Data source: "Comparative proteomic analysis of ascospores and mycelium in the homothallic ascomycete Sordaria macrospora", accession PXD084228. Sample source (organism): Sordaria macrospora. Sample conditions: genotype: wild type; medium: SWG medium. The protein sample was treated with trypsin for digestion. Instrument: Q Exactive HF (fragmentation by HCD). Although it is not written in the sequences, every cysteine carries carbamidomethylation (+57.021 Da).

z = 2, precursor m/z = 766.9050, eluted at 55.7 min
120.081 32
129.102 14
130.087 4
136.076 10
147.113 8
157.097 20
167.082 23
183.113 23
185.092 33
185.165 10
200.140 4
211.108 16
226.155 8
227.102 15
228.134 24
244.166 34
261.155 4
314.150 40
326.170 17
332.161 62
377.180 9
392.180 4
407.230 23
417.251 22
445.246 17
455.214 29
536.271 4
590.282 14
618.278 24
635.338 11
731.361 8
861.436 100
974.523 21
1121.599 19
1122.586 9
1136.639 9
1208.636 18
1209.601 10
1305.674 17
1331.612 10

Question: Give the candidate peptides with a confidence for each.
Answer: LNPSFLPEVEYPK
Posterior probability: 99%

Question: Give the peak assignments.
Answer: 120.08 (F immonium); 129.10 (y1-H2O); 130.09 (y1-NH3); 136.08 (Y immonium); 147.11 (y1); 157.10 (internal-PS-CO); 167.08 (internal-PS-H2O); 185.09 (internal-PS); 200.14 (a2); 211.11 (b2-NH3); 226.16 (y2-H2O); 227.10 (internal-PE); 228.13 (b2); 244.17 (y2); 314.15 (internal-PSF-H2O); 326.17 (internal-PEV); 332.16 (internal-PSF); 392.18 (internal-VEY); 407.23 (y3); 445.25 (internal-PSFL); 455.21 (internal-PEVE); 536.27 (y4); 618.28 (internal-PEVEY); 635.34 (y5); 861.44 (y7); 974.52 (y8); 1121.60 (y9); 1305.67 (y11)

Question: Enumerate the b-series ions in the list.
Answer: b2.

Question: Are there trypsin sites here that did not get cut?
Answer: Zero missed sites.